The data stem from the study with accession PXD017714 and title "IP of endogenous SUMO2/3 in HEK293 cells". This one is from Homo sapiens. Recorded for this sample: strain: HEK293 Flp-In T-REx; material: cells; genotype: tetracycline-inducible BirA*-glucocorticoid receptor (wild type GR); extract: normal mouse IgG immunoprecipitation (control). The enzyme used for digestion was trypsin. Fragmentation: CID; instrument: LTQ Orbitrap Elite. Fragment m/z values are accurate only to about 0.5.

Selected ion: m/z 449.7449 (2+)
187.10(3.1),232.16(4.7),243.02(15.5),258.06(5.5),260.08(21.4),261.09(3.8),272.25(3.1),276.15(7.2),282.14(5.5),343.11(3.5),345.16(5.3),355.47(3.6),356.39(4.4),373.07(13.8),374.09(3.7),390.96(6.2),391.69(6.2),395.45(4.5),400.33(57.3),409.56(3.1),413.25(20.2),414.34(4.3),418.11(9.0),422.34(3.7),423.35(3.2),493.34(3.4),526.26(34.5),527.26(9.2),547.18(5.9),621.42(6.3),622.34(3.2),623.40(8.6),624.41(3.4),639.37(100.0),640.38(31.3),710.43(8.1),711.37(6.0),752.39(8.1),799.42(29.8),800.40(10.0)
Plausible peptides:
  LC[+57.0215]VLHEK (0.60)
  something unlisted (0.40)
Neutral mass: 897.475 Da
Peak identities:
258.06 → y2-H2O
276.15 → y2
345.16 → a3
373.07 → b3
374.09 → b3 iso1
413.25 → y3
414.34 → y3 iso1
526.26 → y4
527.26 → y4 iso1
623.40 → b5
624.41 → b5 iso1
752.39 → b6